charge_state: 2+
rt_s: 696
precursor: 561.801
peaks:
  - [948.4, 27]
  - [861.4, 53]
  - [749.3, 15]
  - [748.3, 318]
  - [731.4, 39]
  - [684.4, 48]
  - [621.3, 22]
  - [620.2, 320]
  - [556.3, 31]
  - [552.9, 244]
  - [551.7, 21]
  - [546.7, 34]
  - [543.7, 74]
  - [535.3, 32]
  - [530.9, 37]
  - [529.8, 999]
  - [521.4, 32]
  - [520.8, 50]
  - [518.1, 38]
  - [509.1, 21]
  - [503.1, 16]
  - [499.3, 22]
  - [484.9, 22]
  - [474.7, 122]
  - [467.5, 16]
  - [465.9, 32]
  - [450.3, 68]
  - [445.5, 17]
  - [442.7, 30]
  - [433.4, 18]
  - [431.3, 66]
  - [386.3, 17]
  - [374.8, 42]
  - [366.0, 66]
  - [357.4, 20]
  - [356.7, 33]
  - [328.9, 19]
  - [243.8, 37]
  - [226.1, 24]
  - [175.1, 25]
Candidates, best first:
1. SSSIQGIM[Oxidation]KR - 0.99
Matched intensity: 40%
Backbone bonds with an ion: 3 of 9
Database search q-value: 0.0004
Organism: Trichococcus patagoniensis
Measured neutral mass: 1121.587 Da
Identified fragments: 374.8 = y6++ | 431.3 = y7++ | 474.7 = y8++ or b9++ | 503.1 = b5 | 552.9 = prec-H2O++ | 620.2 = y5 | 621.3 = y5 M+1 | 731.4 = y6-NH3 | 748.3 = y6 | 749.3 = y6 M+1 | 861.4 = y7

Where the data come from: Source organism: Trichococcus patagoniensis. The sample: strain: DSM 18806T; material: cells; treatment: growth at 30 °C; extract: French press lysate, in-gel tryptic digest; fraction: gel slice b. Protein digestion was performed with trypsin. Instrument: LTQ Orbitrap, CID. MS2 resolution: low (0.5 m/z tolerance).